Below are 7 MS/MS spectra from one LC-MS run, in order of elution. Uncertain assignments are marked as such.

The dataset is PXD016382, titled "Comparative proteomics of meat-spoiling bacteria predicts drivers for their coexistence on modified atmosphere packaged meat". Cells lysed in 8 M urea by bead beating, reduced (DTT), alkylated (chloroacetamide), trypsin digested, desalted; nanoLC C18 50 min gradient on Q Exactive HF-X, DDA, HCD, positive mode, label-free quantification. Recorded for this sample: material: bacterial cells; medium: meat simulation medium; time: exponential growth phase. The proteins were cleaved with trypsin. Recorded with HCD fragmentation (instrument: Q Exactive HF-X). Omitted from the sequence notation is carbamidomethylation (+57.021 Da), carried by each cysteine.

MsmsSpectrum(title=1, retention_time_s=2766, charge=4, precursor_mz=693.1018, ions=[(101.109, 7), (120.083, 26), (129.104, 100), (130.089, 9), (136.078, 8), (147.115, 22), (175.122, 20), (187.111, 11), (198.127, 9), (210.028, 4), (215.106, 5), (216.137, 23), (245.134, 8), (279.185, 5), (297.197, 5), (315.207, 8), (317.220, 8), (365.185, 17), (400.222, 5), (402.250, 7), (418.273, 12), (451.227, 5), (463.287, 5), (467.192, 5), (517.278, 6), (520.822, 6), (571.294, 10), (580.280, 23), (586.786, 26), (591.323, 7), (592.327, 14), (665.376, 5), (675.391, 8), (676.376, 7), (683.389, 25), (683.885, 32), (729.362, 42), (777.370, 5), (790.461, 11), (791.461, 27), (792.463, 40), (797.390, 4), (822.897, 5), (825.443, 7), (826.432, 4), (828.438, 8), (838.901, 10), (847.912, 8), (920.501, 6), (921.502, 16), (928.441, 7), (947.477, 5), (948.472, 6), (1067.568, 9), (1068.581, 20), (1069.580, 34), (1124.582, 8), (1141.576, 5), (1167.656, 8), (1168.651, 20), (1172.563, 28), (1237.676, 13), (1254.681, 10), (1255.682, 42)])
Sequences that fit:
#1 AKGALKTESDNEGYETFVVPDDIGGR as its M+1 isotope (confidence 0.60)
#2 another sequence or form (confidence 0.40)
Annotation:
* 175.122 = y1
* 402.250 = y4
* 517.278 = y5
* 729.362 = y7
* 365.185 = y7(2+)
* 828.438 = y8
* 797.390 = b15(2+)
* 847.912 = b16(2+)
* 838.901 = b16-18(2+)
* 101.109 = imm(K)
* 120.083 = imm(F)
* 136.078 = imm(Y)

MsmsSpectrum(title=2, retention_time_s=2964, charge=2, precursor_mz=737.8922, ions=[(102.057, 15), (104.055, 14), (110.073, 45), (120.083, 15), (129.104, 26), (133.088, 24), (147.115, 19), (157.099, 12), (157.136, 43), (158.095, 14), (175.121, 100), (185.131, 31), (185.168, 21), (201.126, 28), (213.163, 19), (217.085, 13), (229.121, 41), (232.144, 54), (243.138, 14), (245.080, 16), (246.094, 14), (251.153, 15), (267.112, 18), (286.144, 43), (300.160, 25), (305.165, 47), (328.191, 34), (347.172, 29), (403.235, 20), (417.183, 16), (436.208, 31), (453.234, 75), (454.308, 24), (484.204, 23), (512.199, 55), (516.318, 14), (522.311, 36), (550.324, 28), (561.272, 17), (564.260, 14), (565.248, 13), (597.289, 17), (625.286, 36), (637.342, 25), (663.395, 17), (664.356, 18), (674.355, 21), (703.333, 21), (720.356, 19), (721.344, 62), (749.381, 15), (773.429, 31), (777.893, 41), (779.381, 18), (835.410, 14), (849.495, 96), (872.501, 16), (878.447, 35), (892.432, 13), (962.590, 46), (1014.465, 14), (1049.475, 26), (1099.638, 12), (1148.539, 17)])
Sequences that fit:
#1 MNEHILVDYIAR as its M+1 isotope (confidence 0.99)
Annotation:
* 175.121 = y1
* 522.311 = y4
* 637.342 = y5
* 849.495 = y7
* 1099.638 = y9
* 550.324 = y9(2+)
* 246.094 = b2
* 512.199 = b4
* 625.286 = b5
* 158.095 = y1-17
* 720.356 = b6-18
* 721.344 = b6-17
* 484.204 = a4
* 597.289 = a5
* 328.191 = int(LVD)
* 102.057 = imm(E)
* 104.055 = imm(M)
* 110.073 = imm(H)

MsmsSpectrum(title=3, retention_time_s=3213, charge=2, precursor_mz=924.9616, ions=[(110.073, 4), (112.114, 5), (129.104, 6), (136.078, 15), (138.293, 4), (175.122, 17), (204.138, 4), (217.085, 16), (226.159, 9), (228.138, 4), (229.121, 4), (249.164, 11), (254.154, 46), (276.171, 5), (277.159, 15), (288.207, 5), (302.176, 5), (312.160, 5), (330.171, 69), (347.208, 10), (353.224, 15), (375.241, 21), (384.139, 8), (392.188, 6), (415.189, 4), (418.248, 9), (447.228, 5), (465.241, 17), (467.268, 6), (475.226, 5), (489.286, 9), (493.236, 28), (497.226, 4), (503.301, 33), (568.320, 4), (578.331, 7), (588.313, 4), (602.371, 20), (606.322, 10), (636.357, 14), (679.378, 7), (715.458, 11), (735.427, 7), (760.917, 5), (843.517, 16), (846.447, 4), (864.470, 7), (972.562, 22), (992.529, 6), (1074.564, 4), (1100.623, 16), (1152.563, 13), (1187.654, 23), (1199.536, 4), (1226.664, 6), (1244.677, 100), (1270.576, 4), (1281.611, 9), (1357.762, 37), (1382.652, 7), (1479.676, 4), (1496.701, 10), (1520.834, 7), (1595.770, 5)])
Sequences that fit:
#1 [+26.0157]-INVNTECQEVFAAATR (confidence 0.85)
#2 another sequence or form (confidence 0.15)
Annotation:
* 175.122 = y1
* 276.171 = y2
* 347.208 = y3
* 418.248 = y4
* 489.286 = y5
* 636.357 = y6
* 735.427 = y7
* 864.470 = y8
* 992.529 = y9
* 1152.563 = y10
* 1281.611 = y11
* 1382.652 = y12
* 1496.701 = y13
* 1595.770 = y14
* 254.154 = b2
* 353.224 = b3
* 467.268 = b4
* 568.320 = b5
* 1479.676 = y13-17
* 112.114 = a1
* 226.159 = a2
* 447.228 = int(EVFA)

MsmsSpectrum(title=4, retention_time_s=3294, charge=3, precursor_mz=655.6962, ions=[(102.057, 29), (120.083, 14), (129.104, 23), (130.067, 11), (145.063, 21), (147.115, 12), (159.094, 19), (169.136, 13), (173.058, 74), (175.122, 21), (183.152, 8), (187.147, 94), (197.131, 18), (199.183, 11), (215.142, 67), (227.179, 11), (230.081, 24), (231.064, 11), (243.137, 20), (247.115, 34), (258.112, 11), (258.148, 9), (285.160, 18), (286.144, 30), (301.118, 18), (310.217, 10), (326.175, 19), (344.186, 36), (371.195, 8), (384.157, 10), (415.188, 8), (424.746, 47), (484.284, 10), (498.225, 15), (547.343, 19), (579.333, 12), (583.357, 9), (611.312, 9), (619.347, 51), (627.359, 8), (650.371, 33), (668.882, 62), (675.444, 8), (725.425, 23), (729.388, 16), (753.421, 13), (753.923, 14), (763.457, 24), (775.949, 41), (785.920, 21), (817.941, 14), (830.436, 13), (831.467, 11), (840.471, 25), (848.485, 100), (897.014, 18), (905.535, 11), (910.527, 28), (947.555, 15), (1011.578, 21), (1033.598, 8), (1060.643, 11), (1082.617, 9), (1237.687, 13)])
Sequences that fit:
#1 [+43.0058]-ELETIVGFQTEKPFKR (confidence 0.90)
Annotation:
* 175.122 = y1
* 547.343 = y4
* 675.444 = y5
* 905.535 = y7
* 1033.598 = y8
* 1237.687 = y10
* 619.347 = y10(2+)
* 668.882 = y11(2+)
* 725.425 = y12(2+)
* 775.949 = y13(2+)
* 840.471 = y14(2+)
* 897.014 = y15(2+)
* 173.058 = b1
* 286.144 = b2
* 415.188 = b3
* 831.467 = y14-18(2+)
* 498.225 = b4-18
* 611.312 = b5-18
* 145.063 = a1
* 258.148 = a2
* 326.175 = int(LET-18)
* 344.186 = int(LET)
* 102.057 = imm(E)
* 120.083 = imm(F)

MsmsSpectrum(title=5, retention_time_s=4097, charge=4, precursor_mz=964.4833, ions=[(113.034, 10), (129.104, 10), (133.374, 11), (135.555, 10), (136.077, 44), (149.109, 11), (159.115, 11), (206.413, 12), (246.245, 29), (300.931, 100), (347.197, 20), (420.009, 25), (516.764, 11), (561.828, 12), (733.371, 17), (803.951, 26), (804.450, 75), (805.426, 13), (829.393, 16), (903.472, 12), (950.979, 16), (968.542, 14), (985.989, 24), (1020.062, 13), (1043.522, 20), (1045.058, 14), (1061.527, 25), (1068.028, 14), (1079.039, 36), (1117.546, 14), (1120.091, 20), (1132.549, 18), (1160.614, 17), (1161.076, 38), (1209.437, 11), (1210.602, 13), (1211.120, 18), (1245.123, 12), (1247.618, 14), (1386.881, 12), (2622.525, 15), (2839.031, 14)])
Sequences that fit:
#1 SVPPHITADTGMDVLTHALEAYVSTNANDVSDALAEK as its M+2 isotope (confidence 0.35)
#2 SVPPHITADTGMDVLTHALEAYVSTN[+0.9840]ANDVSDALAEK as its M+1 isotope (confidence 0.25)
#3 another sequence or form (confidence 0.40)
The 1 Da shift has two readings: isotope or deamidation.
Annotation for the first candidate:
* 347.197 = y3
* 733.371 = y7
* 1061.527 = y10
* 1132.549 = y11
* 1043.522 = b20(2+)
* 1079.039 = b21(2+)
* 129.104 = y1-18
* 159.115 = a2
* 136.077 = imm(Y)

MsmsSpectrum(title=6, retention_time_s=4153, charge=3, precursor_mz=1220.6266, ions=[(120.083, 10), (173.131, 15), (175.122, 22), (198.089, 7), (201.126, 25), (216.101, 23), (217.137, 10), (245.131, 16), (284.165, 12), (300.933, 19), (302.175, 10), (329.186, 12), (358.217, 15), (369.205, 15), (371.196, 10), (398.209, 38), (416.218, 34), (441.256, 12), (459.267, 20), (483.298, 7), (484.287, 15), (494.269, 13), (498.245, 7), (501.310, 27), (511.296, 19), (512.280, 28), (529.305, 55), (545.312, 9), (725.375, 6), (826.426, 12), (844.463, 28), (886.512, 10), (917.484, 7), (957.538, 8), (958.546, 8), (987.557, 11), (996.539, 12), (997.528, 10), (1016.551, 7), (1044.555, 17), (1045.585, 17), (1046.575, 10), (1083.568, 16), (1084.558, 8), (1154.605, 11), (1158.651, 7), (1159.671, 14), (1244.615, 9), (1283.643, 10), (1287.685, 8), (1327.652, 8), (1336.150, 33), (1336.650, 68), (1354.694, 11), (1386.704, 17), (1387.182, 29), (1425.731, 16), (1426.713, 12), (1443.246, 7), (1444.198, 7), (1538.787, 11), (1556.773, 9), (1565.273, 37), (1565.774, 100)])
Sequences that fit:
#1 SLTNIPFLTPSPTMDEEFVIAAEASGLTNLEGHR as its M+2 isotope (confidence 0.99)
Annotation:
* 175.122 = y1
* 369.205 = y3
* 498.245 = y4
* 725.375 = y6
* 826.426 = y7
* 996.539 = y9
* 1083.568 = y10
* 1154.605 = y11
* 1283.643 = y12
* 1354.694 = y13
* 1425.731 = y14
* 1538.787 = y15
* 1336.150 = y25(2+)
* 1386.704 = y26(2+)
* 1443.246 = y27(2+)
* 1565.273 = y29(2+)
* 201.126 = b2
* 302.175 = b3
* 416.218 = b4
* 529.305 = b5
* 886.512 = b8
* 987.557 = b9
* 1336.650 = y13-18
* 1327.652 = y25-17(2+)
* 1556.773 = y29-17(2+)
* 284.165 = b3-18
* 398.209 = b4-18
* 511.296 = b5-18
* 512.280 = b5-17
* 173.131 = a2
* 501.310 = a5
* 198.089 = int(TN-18)
* 216.101 = int(TN)
* 217.137 = int(PF-28)
* 245.131 = int(PF)
* 329.186 = int(LTN)
* 358.217 = int(IPF)
* 459.267 = int(PFLT)
* 120.083 = imm(F)
* 1565.774 = y29(2+)+i

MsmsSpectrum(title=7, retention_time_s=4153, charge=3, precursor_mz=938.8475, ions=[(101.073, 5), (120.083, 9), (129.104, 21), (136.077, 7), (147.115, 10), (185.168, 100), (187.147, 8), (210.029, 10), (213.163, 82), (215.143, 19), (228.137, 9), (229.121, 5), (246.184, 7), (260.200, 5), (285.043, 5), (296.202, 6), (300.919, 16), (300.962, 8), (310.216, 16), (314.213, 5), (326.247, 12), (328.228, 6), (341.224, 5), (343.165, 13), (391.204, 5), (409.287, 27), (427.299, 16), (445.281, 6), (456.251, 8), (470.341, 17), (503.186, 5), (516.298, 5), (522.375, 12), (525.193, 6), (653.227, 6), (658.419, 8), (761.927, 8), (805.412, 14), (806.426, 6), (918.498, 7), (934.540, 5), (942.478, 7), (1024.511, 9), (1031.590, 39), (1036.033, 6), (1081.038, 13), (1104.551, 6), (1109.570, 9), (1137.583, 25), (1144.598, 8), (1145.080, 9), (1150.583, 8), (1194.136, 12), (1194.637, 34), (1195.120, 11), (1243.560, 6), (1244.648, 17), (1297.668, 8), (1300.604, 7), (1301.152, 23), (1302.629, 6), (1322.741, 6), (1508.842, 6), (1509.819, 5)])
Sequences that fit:
#1 LVLTIINYMEDWKYPFETSPLIK as its M+1 isotope (confidence 0.99)
Annotation:
* 147.115 = y1
* 260.200 = y2
* 187.147 = y3(2+)
* 470.341 = y4
* 658.419 = y6
* 934.540 = y8
* 1031.590 = y9
* 516.298 = y9(2+)
* 1194.637 = y10
* 1322.741 = y11
* 1508.842 = y12
* 942.478 = y15(2+)
* 1081.038 = y17(2+)
* 1137.583 = y18(2+)
* 1194.136 = y19(2+)
* 1244.648 = y20(2+)
* 213.163 = b2
* 326.247 = b3
* 427.299 = b4
* 129.104 = y1-18
* 409.287 = b4-18
* 522.375 = b5-18
* 185.168 = a2
* 215.143 = int(LT)
* 228.137 = int(IN)
* 296.202 = int(VLT-18)
* 310.216 = int(LTI-18)
* 314.213 = int(VLT)
* 328.228 = int(LTI)
* 341.224 = int(IIN)
* 391.204 = int(INY)
* 120.083 = imm(F)
* 136.077 = imm(Y)